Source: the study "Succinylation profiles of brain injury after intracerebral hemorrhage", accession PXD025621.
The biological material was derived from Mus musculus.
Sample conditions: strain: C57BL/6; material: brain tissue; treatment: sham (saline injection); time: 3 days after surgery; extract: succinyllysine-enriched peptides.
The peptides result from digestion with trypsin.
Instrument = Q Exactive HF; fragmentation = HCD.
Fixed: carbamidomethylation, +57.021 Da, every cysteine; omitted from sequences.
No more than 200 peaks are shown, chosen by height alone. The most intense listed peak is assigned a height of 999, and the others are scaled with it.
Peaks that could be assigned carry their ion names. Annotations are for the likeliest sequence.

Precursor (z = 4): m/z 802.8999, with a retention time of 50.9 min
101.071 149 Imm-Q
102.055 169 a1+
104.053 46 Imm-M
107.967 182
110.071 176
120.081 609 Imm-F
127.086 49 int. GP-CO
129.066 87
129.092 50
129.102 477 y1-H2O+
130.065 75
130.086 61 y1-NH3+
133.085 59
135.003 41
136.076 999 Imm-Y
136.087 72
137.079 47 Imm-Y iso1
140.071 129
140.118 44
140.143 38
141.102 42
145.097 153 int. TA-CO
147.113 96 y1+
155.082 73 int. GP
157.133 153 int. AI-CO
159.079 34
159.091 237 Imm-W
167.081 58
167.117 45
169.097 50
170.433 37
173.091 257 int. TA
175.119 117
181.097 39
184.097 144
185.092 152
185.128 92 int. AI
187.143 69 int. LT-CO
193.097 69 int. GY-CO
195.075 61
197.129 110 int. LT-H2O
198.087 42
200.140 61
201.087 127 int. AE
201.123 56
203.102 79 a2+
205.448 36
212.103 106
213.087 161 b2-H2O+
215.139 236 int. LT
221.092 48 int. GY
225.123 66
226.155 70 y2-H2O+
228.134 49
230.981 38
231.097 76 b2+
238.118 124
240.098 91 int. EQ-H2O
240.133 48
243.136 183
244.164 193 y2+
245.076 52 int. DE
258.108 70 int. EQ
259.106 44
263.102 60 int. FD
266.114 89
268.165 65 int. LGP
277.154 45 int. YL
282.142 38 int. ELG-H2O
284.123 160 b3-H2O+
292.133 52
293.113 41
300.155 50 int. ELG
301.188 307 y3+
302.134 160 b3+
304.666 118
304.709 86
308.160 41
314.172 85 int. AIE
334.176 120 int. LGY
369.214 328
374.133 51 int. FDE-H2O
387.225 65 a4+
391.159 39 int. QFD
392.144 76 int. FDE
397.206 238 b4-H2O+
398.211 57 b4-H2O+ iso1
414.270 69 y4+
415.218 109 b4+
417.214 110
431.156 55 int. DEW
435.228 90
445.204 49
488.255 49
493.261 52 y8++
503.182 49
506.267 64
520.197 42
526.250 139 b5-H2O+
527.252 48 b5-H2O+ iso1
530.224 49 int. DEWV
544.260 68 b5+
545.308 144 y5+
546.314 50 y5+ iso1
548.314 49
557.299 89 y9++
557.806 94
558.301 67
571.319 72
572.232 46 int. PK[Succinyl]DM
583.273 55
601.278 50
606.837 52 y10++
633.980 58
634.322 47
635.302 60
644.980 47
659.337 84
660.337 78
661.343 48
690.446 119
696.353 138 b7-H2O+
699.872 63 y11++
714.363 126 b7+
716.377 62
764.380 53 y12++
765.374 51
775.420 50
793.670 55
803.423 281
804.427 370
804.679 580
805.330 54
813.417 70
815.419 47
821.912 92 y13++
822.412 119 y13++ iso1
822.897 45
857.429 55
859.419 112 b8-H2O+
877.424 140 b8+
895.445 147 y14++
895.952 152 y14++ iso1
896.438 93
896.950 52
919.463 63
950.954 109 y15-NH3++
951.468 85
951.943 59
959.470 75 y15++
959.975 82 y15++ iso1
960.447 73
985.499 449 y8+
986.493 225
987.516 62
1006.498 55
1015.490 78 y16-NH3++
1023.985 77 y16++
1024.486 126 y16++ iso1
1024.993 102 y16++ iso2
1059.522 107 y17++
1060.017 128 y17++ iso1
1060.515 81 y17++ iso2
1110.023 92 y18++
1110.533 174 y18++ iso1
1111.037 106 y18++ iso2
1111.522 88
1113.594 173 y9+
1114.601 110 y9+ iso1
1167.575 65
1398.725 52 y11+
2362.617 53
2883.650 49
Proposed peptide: ETAIELGYLTAEQFDEWVKPK[Succinyl]DMLGPK, confident
PTMs: succinylation on K21; Molecular formula: C146H222N32O47S; Theoretical neutral mass: 3207.5686 Da; Intensity explained: 60%; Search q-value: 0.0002; Measured neutral mass: 3207.570 Da